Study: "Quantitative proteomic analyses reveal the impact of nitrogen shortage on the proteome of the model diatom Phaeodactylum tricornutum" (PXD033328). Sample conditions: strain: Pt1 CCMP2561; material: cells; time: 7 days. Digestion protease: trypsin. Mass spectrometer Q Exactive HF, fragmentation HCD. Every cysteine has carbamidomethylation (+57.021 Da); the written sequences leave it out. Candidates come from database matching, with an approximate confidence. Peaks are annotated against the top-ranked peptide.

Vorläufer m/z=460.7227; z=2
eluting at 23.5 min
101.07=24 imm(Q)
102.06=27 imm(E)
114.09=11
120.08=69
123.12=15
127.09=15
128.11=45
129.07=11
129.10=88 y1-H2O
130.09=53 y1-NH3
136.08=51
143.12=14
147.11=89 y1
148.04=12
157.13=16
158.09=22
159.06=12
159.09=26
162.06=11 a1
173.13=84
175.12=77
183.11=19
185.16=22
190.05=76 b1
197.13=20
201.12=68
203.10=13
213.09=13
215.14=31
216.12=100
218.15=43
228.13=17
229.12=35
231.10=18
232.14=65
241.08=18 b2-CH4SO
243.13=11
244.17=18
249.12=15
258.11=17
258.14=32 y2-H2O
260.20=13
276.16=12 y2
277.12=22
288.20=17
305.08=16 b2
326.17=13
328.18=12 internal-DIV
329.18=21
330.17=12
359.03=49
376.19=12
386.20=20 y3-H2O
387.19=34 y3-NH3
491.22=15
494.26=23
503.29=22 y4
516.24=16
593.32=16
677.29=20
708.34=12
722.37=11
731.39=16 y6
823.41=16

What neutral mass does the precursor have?
It is 919.431 Da, since (m/z − 1.00728) × 2 gives that value.

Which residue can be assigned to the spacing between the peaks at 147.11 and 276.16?
The gap is 129.05, which matches glutamate (E), residue mass 129.04.

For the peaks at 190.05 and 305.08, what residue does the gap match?
A residue mass of 115.03, that of aspartate (D), matches the observed gap of 115.03.

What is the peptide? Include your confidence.
(ac)-M(ox)DIVQEK
Posterior probability: 99%

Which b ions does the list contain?
b1 and b2.

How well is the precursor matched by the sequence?
Error in ppm: -1.3 (calculated m/z 460.7233).

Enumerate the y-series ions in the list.
y1, y2, y4 and y6.